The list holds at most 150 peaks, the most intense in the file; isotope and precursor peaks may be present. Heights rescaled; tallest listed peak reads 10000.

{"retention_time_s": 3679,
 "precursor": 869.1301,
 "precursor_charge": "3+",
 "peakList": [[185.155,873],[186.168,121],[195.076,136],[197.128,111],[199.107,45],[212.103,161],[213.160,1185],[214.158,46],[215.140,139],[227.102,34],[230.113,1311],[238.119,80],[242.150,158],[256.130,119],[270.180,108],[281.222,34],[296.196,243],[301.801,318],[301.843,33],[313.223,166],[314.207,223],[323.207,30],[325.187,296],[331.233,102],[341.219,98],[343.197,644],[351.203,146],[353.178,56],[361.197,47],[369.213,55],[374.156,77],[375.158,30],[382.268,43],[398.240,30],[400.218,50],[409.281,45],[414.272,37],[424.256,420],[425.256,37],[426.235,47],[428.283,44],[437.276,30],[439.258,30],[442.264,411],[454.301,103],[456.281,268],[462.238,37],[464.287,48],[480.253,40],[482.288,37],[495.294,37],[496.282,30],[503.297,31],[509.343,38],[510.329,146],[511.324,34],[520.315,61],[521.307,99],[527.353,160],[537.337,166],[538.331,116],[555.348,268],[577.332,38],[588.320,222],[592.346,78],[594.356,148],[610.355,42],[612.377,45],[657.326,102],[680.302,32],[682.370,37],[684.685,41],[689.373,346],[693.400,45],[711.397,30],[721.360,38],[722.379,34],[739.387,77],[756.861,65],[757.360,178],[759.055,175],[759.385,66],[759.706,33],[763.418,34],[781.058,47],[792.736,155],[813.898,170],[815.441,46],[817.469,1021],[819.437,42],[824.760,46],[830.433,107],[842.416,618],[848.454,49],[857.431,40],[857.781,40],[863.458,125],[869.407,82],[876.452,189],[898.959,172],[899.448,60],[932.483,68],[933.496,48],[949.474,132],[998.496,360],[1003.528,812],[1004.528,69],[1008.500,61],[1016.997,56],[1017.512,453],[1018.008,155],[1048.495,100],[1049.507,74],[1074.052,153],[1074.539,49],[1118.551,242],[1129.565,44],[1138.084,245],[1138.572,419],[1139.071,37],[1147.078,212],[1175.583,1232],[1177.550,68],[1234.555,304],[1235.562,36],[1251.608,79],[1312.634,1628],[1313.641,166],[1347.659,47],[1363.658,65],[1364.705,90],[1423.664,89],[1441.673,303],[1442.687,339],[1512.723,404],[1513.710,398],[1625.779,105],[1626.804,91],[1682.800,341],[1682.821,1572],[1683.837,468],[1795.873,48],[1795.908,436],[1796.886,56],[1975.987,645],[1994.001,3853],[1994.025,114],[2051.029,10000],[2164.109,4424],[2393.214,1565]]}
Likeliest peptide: VLTQLGPTIGLAEHGDADKTGGLWR
P(correct): 99%
PTMs: none | Precursor error: +0.9 ppm | Bond coverage: 19 of 24 | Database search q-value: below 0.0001 | Organism: Sordaria macrospora | Order not fixed by the main ion series: V1-L2, P7-T8, G21-L23, W24-R25
Labelled peaks: 197.128 internal LT-H2O; 199.107 internal PT; 212.103 internal TQ-H2O; 213.160 b(2); 215.140 internal LT; 230.113 internal TQ; 238.119 internal GPT-H2O; 242.150 internal QL; 256.130 internal GPT; 296.196 b(3)-H2O; 314.207 b(3); 325.187 internal LTQ-H2O; 343.197 internal LTQ; 361.197 y(2); 369.213 internal LGPT; 400.218 internal TQLG; 414.272 a(4); 424.256 b(4)-H2O; 425.256 b(4)-H2O 13C; 442.264 b(4); 456.281 internal LTQL; 527.353 a(5); 537.337 b(5)-H2O; 555.348 b(5); 588.320 y(5); 594.356 b(6)-H2O; 612.377 b(6); 689.373 y(6); 756.861 y(14)(2+); 817.469 y(7); 863.458 precursor-NH3(3+); 932.483 y(8); 1003.528 y(9); 1004.528 y(9) 13C; 1016.997 y(20)-H2O(2+); 1017.512 y(20)-NH3(2+); 1018.008 y(20)-NH3(2+) 13C; 1074.052 y(21)-NH3(2+); 1118.551 y(10); 1138.084 y(22)-NH3(2+); 1175.583 y(11); 1312.634 y(12); 1313.641 y(12) 13C; 1423.664 y(13)-H2O; 1441.673 y(13); 1442.687 y(13) 13C; 1512.723 y(14); 1625.779 y(15); 1682.821 y(16); 1683.837 y(16) 13C; 1795.908 y(17); 1975.987 y(19)-H2O; 1994.001 y(19); 2051.029 y(20); 2164.109 y(21); 2393.214 y(23)

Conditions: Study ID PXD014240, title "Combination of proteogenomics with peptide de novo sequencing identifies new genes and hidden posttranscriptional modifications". Organism(s): Sordaria macrospora. Sample details: strain: R19027 (wild type); genotype: wild type; genome: PRJNA391581; material: mycelium; time: 7 days; medium: BMM liquid medium; method: trypsin digestion, pH 8. The sample was digested using trypsin.